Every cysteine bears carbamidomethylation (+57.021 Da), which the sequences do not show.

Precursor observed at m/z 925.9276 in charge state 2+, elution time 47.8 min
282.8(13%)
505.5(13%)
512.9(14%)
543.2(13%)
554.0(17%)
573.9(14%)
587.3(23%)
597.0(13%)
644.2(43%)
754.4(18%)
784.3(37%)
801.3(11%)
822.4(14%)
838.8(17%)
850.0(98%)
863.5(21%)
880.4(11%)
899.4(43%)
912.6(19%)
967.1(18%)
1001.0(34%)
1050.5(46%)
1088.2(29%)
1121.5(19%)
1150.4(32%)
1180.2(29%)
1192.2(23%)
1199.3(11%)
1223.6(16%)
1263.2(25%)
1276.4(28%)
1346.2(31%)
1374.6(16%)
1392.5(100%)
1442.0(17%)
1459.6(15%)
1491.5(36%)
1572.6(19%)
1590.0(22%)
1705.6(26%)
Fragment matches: 1392.5 y13+ | 850.0 y7+ | 1050.5 y9+ | 1491.5 y14+ | 1001.0 b10+ | 1346.2 b13+ | 1088.2 b11+ | 1263.2 y12+ | 1192.2 y11+ | 1121.5 y10+ | 1572.6 b15-H2O+ | 1459.6 b14+ | 597.0 y11++ | 1199.3 b12-H2O+ | 801.3 b8+
Likeliest peptide: NNMVEAAAEASEELMNK
Reliability: 0.99
Other possibilities: n/a
Modified residues: none
Formula: C74H123N21O30S2
Error: +11.9 ppm
Explained intensity: 49%
Bonds covered: 10 of 16
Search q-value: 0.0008
Neutral mass: 1849.841 Da

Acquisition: Protease: trypsin. The instrument was LTQ Orbitrap, and the fragmentation method was CID. Fragment masses are of low resolution, good to about 0.5 m/z.